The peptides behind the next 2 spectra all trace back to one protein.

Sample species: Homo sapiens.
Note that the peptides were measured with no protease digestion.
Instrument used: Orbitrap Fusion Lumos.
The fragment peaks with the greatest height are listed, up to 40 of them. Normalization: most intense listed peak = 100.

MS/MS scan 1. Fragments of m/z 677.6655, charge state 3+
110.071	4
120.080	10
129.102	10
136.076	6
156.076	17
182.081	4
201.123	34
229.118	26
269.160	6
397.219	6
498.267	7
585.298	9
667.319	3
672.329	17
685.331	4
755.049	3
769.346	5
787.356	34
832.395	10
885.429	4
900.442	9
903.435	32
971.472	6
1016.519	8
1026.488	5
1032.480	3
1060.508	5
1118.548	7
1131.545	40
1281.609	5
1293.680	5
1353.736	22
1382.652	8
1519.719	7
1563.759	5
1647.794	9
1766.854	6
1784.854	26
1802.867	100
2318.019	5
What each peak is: {"156.076": "y1", "269.160": "y2", "397.219": "y4", "498.267": "y5", "585.298": "y6", "672.329": "y7", "787.356": "y8", "900.442": "y9", "971.472": "y10", "1118.548": "y11", "1281.609": "y12", "1382.652": "y13", "1519.719": "y14", "1802.867": "y17", "229.118": "b2", "1060.508": "b9", "1131.545": "b10", "769.346": "y8-18", "1784.854": "y17-18", "201.123": "a2", "685.331": "PSVHTY internal", "110.071": "H immonium", "120.080": "F immonium", "136.076": "Y immonium"}
Plausible peptides:
1. VEPSVHTYFAIDSSTGAIH: secure

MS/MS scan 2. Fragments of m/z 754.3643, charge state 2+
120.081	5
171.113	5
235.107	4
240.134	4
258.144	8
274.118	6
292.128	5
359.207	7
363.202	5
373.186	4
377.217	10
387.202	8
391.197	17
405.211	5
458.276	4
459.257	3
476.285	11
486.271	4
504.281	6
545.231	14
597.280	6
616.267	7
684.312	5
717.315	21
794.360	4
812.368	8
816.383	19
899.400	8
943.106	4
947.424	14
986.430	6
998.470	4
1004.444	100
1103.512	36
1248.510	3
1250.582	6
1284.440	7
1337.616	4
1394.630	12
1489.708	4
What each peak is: {"545.231": "y5", "616.267": "y6", "717.315": "y7", "816.383": "y8", "947.424": "y9", "1004.444": "y10", "1103.512": "y11", "1250.582": "y12", "1337.616": "y13", "1394.630": "y14", "171.113": "b2", "258.144": "b3", "405.211": "b4", "504.281": "b5", "986.430": "y10-18", "240.134": "b3-18", "387.202": "b4-18", "486.271": "b5-18", "377.217": "a4", "476.285": "a5", "235.107": "SF internal", "274.118": "GSF-18 internal", "292.128": "GSF internal", "391.197": "GSFV internal", "120.081": "F immonium"}
Plausible peptides:
1. IGSFVGMVTAHSQSS: secure

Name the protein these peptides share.
Protocadherin Fat 1 (FAT1, Q14517).